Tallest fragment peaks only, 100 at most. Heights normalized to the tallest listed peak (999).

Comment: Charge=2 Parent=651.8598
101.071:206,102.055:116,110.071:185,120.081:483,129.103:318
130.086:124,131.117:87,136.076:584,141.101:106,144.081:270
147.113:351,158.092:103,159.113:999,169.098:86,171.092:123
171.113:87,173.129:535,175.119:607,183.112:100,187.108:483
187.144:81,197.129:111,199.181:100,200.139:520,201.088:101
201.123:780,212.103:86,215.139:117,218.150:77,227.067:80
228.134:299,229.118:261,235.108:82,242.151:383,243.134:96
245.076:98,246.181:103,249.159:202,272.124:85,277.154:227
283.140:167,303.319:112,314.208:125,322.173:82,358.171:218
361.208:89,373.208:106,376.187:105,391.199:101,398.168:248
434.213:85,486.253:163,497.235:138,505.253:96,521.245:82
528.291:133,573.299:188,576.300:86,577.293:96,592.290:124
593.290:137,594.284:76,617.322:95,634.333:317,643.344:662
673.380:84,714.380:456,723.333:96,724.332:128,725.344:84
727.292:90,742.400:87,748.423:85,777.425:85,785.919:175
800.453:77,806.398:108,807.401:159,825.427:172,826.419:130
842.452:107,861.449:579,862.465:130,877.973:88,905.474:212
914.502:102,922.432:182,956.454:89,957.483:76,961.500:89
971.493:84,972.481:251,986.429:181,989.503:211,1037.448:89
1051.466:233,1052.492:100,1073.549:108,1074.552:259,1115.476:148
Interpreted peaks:
101.07  imm Q
120.08  imm F
129.10  y1-18
130.09  y1-17
147.11  y1
173.13  a2
183.11  b2-18
201.12  b2
246.18  y2
283.14  int(APN)
314.21  b3
322.17  y6^2
361.21  y3
398.17  int(PNAD)
486.25  y9-18^2
497.24  int(PNADV)
643.34  y6
714.38  y7
861.45  y8
971.49  y9-18
972.48  y9-17
989.50  y9
Best match: SLIQFAPNADVK (confident)
Modified residues: none
Error: +5.4 ppm
Matched intensity: 33%
Bonds covered: 8 of 11
Observed mass: 1301.705 Da
Termini: one end was not made by the enzyme
Order not shown by the fragments: S1-L2, P7-A9

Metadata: The protease used was trypsin. Fragmented by HCD.